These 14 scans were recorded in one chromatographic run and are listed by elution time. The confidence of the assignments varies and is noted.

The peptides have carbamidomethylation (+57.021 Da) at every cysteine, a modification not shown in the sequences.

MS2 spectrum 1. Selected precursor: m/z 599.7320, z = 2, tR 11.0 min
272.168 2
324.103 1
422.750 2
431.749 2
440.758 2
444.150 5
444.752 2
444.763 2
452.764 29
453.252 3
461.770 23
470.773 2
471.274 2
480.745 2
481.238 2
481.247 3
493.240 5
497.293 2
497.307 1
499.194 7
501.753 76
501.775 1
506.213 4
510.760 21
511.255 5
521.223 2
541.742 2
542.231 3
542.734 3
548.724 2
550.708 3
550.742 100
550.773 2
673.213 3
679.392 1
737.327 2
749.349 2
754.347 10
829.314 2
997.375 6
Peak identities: 272.168 (y2), 324.103 (b2), 497.293 (y4-98), 506.213 (b4-98), 673.213 (b5-98), 829.314 (b6-98), 550.742 (parent-98(2+))
Possible identities:
1. S(+79.97)RS(+79.97)IS(+79.97)RPR (confidence 80%)

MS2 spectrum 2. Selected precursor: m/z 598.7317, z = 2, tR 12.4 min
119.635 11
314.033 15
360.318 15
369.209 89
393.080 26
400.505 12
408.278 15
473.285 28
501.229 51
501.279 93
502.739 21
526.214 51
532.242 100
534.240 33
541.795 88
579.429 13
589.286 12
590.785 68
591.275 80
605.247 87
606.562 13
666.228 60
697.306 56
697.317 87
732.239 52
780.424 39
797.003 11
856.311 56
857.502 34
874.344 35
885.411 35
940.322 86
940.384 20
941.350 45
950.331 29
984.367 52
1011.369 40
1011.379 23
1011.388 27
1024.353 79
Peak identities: 534.240 (y5), 697.306 (y6), 940.322 (y7), 1011.369 (y8), 984.367 (b8), 732.239 (b6-18), 1024.353 (b9-17)
Possible identities:
1. NAAY(+79.97)YSPHGH (confidence 90%)
2. NAAYY(+79.97)SPHGH (confidence 5%)
Localization is not certain.
Elemental formula: C50H66N15O18P; Theoretical neutral mass: 1195.4448 Da; Species: Homo sapiens; Termini: one end was not made by the enzyme

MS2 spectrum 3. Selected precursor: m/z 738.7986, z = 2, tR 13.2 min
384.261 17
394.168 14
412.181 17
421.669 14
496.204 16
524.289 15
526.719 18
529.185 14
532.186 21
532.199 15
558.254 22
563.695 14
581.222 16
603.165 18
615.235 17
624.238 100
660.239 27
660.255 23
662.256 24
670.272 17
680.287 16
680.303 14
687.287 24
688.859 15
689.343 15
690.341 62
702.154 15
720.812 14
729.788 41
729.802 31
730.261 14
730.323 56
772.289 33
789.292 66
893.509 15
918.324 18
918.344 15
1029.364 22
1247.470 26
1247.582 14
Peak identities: 532.186 (y3), 660.255 (y4), 789.292 (y5), 918.344 (y6), 1247.470 (y9), 624.238 (y9(2+)), 558.254 (b5), 687.287 (b6), 1029.364 (y7-17), 615.235 (y9-18(2+)), 412.181 (b4-18), 670.272 (b6-17), 729.788 (parent-17(2+))
Possible identities:
1. DLSNQEEQY(+79.97)NR selected as M+1 (confidence 99%)
Elemental formula: C56H87N18O27P; Theoretical neutral mass: 1474.5726 Da; Species: Homo sapiens

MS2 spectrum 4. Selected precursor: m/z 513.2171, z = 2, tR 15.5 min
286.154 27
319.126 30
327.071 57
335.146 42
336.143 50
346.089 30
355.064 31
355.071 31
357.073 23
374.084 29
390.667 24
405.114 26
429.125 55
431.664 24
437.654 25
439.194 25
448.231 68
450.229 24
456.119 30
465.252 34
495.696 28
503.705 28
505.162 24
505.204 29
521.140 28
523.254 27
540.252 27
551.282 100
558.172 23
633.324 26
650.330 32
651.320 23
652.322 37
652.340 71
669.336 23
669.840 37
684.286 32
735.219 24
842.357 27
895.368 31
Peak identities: none
Possible identities: not identified

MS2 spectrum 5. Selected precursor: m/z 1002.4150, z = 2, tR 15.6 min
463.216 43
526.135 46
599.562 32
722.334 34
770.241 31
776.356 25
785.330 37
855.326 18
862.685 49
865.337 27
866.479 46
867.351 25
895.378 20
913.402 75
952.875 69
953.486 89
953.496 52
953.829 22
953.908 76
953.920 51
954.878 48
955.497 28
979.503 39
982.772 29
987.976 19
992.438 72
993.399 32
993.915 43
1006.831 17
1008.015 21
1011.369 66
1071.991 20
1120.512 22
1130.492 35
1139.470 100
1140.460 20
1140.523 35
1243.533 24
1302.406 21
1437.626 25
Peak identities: 895.378 (y10), 992.438 (y11), 1120.512 (y12), 770.241 (b9), 1011.369 (b11), 785.330 (b10-98), 913.402 (b11-98), 993.399 (parent-17(2+))
Possible identities:
1. DGSGGAS(+79.97)GTLQPSSGGGSSNSR selected as M+1 (confidence 40%)
2. DGSGGASGT(+79.97)LQPSSGGGSSNSR selected as M+1 (confidence 15%)
3. DGS(+79.97)GGASGTLQPSSGGGSSNSR selected as M+1 (confidence 5%)
Localization is not certain.

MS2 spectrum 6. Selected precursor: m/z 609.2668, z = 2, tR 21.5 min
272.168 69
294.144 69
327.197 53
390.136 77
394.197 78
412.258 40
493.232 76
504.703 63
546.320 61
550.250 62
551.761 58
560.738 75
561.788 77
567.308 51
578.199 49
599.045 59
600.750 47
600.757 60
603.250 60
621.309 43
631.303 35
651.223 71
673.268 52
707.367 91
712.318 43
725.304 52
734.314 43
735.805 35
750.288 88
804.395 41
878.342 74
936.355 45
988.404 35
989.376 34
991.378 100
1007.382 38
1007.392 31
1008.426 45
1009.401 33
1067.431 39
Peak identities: 390.136 (y2), 651.223 (y4), 750.288 (y5), 878.342 (y6), 1007.392 (y7), 560.738 (y8(2+)), 567.308 (b5), 989.376 (y7-18), 600.757 (parent-17(2+))
Possible identities:
1. PLEQVTCY(+79.97)K (confidence 99%)
Elemental formula: C50H81N12O19PS; Theoretical neutral mass: 1216.5199 Da; Species: Homo sapiens

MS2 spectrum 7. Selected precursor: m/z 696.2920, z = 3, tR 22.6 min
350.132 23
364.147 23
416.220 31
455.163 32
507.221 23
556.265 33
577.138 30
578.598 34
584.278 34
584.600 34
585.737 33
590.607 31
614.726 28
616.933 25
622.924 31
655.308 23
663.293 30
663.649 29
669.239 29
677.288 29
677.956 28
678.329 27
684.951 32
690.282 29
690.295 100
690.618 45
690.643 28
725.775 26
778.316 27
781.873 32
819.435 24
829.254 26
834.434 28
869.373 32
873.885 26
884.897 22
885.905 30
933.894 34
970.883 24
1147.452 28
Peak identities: 869.373 (y14(2+)), 933.894 (y15(2+)), 677.288 (y16(3+)), 350.132 (b3), 970.883 (b16(2+)), 669.239 (b11-18(2+)), 690.618 (parent-17(3+))
Possible identities:
1. GYESESSRY(+79.97)ESQNTELK (confidence 20%)
2. GYESESS(+79.97)RYESQNTELK (confidence 10%)
3. GYESES(+79.97)SRYESQNTELK (confidence 10%)
4. GYES(+79.97)ESSRYESQNTELK (confidence 5%)
Localization is not certain.

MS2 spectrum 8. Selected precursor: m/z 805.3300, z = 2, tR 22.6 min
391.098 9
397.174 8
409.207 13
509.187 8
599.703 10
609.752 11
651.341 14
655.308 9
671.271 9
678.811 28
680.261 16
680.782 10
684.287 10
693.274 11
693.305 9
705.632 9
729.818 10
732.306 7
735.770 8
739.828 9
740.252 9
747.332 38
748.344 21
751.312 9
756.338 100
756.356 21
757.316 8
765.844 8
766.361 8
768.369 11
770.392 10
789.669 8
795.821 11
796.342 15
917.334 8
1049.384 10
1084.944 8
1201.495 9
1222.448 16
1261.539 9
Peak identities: 409.207 (y3), 651.341 (y5), 766.361 (y6), 1222.448 (y10), 680.261 (y11(2+)), 748.344 (y6-18), 1261.539 (y11-98), 609.752 (b11-98(2+)), 756.338 (parent-98(2+))
Possible identities:
1. HIHSSS(+79.97)DDEIDFK (confidence 40%)
2. HIHS(+79.97)SSDDEIDFK (confidence 30%)
3. HIHSS(+79.97)SDDEIDFK (confidence 25%)
Localization is not certain.
Species: Homo sapiens

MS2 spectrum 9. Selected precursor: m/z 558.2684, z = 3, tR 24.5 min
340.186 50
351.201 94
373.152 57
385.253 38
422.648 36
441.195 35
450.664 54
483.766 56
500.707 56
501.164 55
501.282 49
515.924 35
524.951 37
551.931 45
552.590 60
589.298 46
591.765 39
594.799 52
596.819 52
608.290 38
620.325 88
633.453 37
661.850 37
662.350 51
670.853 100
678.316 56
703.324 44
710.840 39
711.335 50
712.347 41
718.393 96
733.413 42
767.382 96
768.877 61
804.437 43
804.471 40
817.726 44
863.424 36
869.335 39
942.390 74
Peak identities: 620.325 (y5), 733.413 (y6), 804.437 (y7), 703.324 (y11(2+)), 869.335 (b7), 351.201 (b4-18), 552.590 (parent-17(3+))
Possible identities:
1. PGLTY(+79.97)QEALESEKK (confidence 60%)

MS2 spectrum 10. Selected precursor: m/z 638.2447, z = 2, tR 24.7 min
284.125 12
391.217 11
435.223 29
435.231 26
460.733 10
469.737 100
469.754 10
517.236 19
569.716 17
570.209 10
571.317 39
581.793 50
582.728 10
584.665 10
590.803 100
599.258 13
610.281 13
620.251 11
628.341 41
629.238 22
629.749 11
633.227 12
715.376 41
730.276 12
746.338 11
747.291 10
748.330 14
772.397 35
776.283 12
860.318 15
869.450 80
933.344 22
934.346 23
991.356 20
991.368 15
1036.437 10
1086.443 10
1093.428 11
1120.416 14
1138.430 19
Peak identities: 748.330 (y6), 991.356 (y7), 1138.430 (y8), 569.716 (y8(2+)), 776.283 (b5), 991.368 (b7), 1120.416 (b8), 629.238 (parent-18(2+))
Possible identities:
1. HFY(+79.97)TFTNEH (confidence 90%)
Elemental formula: C56H71N14O19P; Theoretical neutral mass: 1274.4758 Da; Species: Homo sapiens; Termini: one end was not made by the enzyme

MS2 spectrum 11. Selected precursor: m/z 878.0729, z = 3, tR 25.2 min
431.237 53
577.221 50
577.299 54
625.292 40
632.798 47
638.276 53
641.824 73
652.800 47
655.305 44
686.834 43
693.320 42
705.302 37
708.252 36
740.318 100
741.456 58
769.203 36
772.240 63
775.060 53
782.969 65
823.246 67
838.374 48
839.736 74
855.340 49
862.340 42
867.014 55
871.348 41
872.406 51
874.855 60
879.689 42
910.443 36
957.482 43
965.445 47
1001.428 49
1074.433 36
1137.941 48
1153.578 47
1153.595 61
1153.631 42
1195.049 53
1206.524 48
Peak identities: none
Possible identities: unidentified

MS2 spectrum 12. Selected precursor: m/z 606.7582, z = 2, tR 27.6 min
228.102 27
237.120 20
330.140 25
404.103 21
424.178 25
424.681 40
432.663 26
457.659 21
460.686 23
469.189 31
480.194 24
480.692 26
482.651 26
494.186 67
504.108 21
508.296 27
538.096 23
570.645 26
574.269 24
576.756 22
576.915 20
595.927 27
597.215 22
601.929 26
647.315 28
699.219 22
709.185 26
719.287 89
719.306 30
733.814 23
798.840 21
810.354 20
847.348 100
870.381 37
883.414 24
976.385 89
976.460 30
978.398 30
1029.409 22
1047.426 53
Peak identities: 237.120 (y2), 494.186 (b3), 719.287 (b5), 847.348 (b6), 424.178 (b6(2+)), 976.385 (b7), 1047.426 (b8), 480.194 (b7-17(2+)), 1029.409 (b8-18), 480.692 (b7-17(2+)+i)
Possible identities:
1. Y(+79.97)IHPQQEAF (confidence 98%)
Elemental formula: C53H74N13O18P; Theoretical neutral mass: 1211.5012 Da; Species: Homo sapiens; Termini: one end was not made by the enzyme

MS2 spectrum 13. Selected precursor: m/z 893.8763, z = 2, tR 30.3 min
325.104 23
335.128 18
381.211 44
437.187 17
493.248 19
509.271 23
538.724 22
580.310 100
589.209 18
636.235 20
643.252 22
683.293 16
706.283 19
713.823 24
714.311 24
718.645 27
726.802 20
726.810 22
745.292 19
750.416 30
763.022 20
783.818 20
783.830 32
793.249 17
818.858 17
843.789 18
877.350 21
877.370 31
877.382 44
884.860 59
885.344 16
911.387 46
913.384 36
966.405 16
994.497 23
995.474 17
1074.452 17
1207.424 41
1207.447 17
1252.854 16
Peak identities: 381.211 (y3), 509.271 (y4), 580.310 (y5), 750.416 (y7), 994.497 (y9), 683.293 (y11(2+)), 726.802 (y12(2+)), 783.830 (y13(2+)), 793.249 (b6), 1207.424 (b10), 884.860 (parent-18(2+)), 885.344 (parent-17(2+))
Possible identities:
1. GYNSQY(+79.97)DEAVAQFSK (confidence 95%)
2. GYNS(+79.97)QYDEAVAQFSK (confidence 5%)
Localization is not certain.
Elemental formula: C75H108N19O30P; Theoretical neutral mass: 1785.7247 Da; Species: Homo sapiens; Termini: one end was not made by the enzyme

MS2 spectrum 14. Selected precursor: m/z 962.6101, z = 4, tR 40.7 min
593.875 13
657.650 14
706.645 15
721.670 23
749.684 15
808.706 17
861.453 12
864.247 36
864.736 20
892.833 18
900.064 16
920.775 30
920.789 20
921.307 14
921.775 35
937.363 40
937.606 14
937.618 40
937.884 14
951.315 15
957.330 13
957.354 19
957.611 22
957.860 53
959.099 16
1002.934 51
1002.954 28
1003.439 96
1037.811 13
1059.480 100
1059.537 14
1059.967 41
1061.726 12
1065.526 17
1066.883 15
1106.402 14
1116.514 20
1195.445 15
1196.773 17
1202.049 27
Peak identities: none
Possible identities: unidentified

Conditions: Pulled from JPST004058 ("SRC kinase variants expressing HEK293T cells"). Sample species: Homo sapiens. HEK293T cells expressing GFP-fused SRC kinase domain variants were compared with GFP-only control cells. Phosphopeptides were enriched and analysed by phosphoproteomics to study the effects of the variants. Conditions of this sample: strain: HEK293T; material: cell lysate; extract: TiO2 phosphopeptide enrichment. Protease: trypsin.